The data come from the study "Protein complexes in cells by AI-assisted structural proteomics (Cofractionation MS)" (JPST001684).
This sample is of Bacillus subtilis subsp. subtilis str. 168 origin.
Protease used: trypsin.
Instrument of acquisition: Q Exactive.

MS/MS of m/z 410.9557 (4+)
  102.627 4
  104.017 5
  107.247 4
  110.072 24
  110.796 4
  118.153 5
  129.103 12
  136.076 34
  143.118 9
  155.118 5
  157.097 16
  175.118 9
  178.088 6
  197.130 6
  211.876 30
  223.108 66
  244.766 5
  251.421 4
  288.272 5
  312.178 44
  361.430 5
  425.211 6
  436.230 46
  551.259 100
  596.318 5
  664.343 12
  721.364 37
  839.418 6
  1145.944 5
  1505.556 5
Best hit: SYLSDVHAEVIDHR (tentative, 60%)
Observed mass: 1639.794 Da
Interpreted peaks:
* 551.259 = b10²⁺
* 223.108 = a2
* 312.178 = y2
* 136.076 = immonium Y
* 110.072 = immonium H
* 175.118 = y1